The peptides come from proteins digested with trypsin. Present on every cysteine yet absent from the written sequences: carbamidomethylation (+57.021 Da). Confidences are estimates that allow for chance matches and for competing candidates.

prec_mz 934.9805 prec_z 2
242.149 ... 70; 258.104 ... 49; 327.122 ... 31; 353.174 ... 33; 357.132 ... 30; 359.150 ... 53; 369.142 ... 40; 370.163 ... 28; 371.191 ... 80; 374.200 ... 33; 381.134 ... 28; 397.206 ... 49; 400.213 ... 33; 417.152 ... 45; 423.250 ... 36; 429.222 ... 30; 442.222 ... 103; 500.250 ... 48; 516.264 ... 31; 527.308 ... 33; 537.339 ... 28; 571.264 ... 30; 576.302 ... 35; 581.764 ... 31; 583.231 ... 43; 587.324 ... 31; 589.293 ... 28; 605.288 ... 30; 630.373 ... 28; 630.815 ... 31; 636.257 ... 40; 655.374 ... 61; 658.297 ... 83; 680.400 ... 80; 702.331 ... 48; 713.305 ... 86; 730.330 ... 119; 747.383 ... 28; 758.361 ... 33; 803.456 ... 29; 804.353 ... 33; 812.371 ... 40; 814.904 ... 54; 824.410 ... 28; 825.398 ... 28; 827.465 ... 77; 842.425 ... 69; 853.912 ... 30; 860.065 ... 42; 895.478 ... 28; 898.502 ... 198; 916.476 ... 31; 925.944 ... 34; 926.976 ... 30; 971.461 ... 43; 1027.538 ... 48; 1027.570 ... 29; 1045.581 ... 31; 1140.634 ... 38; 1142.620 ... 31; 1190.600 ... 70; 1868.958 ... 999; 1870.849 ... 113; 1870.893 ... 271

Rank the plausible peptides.
LQEATDALEAFGSIYLK
How sure: 99%

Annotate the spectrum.
  242.149 b2
  371.191 b3
  442.222 b4
  658.297 b6
  680.400 y6
  824.410 b8-H2O
  825.398 b8-NH3
  827.465 y7
  842.425 b8
  898.502 y8
  971.461 b9
  1027.538 y9
  1140.634 y10
  1868.958 prec

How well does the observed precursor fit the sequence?
The calculated m/z comes out at 934.9856, for an error of -5.5 ppm.

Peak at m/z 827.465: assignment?
Peak m/z 827.465 -> y7: the last 7 residues (FGSIYLK), charge 1+.

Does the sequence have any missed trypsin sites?
No missed cleavages.

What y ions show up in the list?
y6, y7, y8, y9 and y10.